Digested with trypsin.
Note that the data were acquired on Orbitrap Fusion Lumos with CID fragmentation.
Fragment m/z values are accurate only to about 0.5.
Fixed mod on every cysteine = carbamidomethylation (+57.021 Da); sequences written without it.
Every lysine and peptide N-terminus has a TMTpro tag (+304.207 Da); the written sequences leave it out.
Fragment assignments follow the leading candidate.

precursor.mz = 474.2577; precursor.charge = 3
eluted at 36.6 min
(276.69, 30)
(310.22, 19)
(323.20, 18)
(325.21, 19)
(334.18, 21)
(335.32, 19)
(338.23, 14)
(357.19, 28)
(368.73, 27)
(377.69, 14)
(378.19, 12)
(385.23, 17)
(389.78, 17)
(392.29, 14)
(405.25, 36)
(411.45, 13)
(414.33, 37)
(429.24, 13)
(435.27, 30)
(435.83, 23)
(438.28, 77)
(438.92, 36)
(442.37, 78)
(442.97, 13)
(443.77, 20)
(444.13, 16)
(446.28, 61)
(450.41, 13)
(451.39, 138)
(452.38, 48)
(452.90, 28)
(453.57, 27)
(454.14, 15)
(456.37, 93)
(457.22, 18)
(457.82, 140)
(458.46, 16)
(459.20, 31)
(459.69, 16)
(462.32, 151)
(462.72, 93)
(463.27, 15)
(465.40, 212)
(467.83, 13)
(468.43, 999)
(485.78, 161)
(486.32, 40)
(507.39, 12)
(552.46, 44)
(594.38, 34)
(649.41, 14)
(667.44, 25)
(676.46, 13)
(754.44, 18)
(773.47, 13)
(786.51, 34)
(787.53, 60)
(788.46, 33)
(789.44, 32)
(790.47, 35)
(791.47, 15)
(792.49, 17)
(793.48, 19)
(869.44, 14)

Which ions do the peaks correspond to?
468.43: precursor-H2O+++, 485.78: b6++, 457.82: y5++, 451.39: y1, 452.38: y1 isotope, 552.46: y2, 414.33: y4++, 594.38: b3, 435.27: b5++, 667.44: y3

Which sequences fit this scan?
- TTSCDTK, 0.95

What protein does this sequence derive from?
C-type mannose receptor 2 (MRC2, Q9UBG0), residues 1231 to 1237.